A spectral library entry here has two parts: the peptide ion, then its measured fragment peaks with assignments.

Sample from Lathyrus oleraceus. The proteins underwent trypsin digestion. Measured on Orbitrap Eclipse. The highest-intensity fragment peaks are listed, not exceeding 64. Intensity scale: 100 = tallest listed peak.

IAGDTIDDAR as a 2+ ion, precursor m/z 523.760
- 84.044 <12>
- 84.081 <8>
- 86.096 <100> <L/I immonium>
- 102.055 <8>
- 120.081 <4>
- 129.065 <4> <int. AG>
- 129.102 <10>
- 130.086 <4>
- 136.076 <7>
- 142.123 <8>
- 143.118 <4>
- 157.097 <18>
- 157.133 <45> <a2+>
- 171.113 <6>
- 175.119 <14> <y1+>
- 185.092 <12>
- 185.128 <25> <b2+>
- 187.144 <27> <int. TI-CO>
- 213.066 <6>
- 215.139 <9> <int. TI>
- 217.082 <5> <int. DT>
- 242.150 <5> <b3+>
- 244.093 <5> <int. AGD>
- 246.156 <45> <y2+>
- 274.103 <4> <int. GDT>
- 298.177 <4>
- 357.177 <4> <b4+>
- 361.183 <14> <y3+>
- 363.201 <5>
- 369.176 <4>
- 387.192 <4>
- 418.716 <4>
- 430.278 <5>
- 444.218 <4>
- 458.222 <5> <b5+>
- 466.277 <5>
- 467.244 <4>
- 476.210 <16> <y4+>
- 531.325 <7>
- 532.328 <8>
- 535.760 <11>
- 567.324 <15>
- 589.294 <16> <y5+>
- 592.302 <7>
- 597.299 <4>
- 607.287 <4>
- 638.361 <12>
- 642.825 <9>
- 659.382 <5>
- 660.386 <9>
- 690.341 <36> <y6+>
- 693.348 <8>
- 698.340 <5>
- 725.393 <18>
- 775.404 <6>
- 805.366 <12> <y7+>
- 831.430 <12>
- 832.433 <41>
- 844.377 <6> <y8-H2O+>
- 854.434 <10>
- 862.388 <98> <y8+>
- 915.433 <4>
- 933.431 <67> <y9+>
- 943.456 <4>
Match probability: 0.99

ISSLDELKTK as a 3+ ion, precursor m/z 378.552
- 84.044 <6> <E-H2O immonium>
- 84.080 <23> <K-NH3 immonium>
- 86.096 <100> <L/I immonium>
- 102.055 <9> <E immonium>
- 120.081 <14>
- 129.065 <17>
- 129.102 <90> <y1-H2O+>
- 130.086 <13> <y1-NH3+>
- 136.075 <31>
- 147.076 <25> <int. SS-CO>
- 147.113 <15> <y1+>
- 155.118 <4>
- 157.060 <4> <int. SS-H2O>
- 157.133 <4>
- 169.133 <6>
- 173.128 <92> <a2+>
- 175.071 <16> <int. SS>
- 175.119 <16>
- 183.113 <8> <b2-H2O+>
- 185.128 <4>
- 192.102 <6>
- 197.128 <5>
- 201.123 <21> <b2+>
- 217.082 <7> <int. DE-CO>
- 229.118 <12> <int. LD>
- 230.150 <12> <y2-H2O+>
- 231.113 <4>
- 232.140 <4>
- 237.123 <4>
- 242.150 <4>
- 242.186 <18> <int. LK>
- 245.077 <21> <int. DE>
- 248.160 <26> <y2+>
- 270.145 <14> <b3-H2O+>
- 279.156 <4>
- 296.670 <4>
- 300.689 <4> <y5-H2O++>
- 316.151 <6> <int. SLD>
- 347.168 <4>
- 358.161 <23> <int. LDE>
- 358.245 <6> <y3-H2O+>
- 367.208 <4> <y6++>
- 376.255 <27> <y3+>
- 403.182 <4> <int. SSLD>
- 423.750 <11> <y7++>
- 445.194 <4> <int. SLDE>
- 467.267 <8> <y8++>
- 471.246 <6> <int. LDEL>
- 472.275 <6> <int. ELKT>
- 486.256 <5> <int. DELK>
- 489.339 <26> <y4+>
- 510.782 <5> <y9++>
- 527.329 <4>
- 557.304 <31>
- 587.303 <13>
- 600.371 <11> <y5-H2O+>
- 618.381 <30> <y5+>
- 685.402 <4>
- 700.387 <5>
- 715.397 <12> <y6-H2O+>
- 716.383 <4> <y6-NH3+>
- 733.407 <95> <y6+>
- 846.490 <27> <y7+>
- 933.517 <4> <y8+>
Match probability: 0.99